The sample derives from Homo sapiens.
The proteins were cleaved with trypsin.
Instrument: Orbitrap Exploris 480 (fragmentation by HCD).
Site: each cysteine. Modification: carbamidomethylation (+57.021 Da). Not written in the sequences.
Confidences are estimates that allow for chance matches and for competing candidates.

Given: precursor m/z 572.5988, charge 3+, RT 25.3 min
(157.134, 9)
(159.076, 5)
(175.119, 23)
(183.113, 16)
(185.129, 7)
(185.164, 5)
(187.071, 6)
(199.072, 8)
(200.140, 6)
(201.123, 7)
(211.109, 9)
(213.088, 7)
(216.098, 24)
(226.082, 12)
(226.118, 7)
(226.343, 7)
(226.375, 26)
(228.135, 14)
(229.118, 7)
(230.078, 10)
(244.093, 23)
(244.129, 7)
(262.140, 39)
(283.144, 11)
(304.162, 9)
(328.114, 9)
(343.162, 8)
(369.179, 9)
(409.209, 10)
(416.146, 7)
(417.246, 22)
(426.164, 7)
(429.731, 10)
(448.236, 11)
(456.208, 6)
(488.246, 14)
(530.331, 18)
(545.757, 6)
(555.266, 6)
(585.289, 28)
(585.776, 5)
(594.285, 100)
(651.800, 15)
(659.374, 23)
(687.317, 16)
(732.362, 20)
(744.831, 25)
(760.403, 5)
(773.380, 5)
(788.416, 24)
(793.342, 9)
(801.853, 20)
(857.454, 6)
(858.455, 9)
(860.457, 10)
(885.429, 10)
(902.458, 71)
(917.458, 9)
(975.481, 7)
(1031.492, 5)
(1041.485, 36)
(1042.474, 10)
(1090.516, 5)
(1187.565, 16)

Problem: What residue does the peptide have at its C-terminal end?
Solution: Arginine [R].

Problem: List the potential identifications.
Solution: LNDADPDDKFHCLR
Est. probability: 99%
Lower-ranked matches: nothing close

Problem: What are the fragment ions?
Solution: y1 175.12; a2 200.14; b2-NH3 211.11; b2 228.14; int. DPD 328.11; b3 343.16; y3 448.24; int. PDDK 456.21; y7++ 488.25; y8++ 545.76; y4 585.29; y9-NH3++ 585.78; y9++ 594.29; y10++ 651.80; y11++ 687.32; y5 732.36; y12++ 744.83; y13-NH3++ 793.34; y13++ 801.85; y6 860.46; y7 975.48; y8 1090.52; y9 1187.57

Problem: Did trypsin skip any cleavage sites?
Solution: 1, located after K9.

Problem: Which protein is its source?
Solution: Serine/threonine-protein kinase PRP4 homolog (PRP4K, Q13523), residues 739 to 752.

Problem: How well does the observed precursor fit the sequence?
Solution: The error is +0.7 ppm, given a calculated m/z of 572.5984.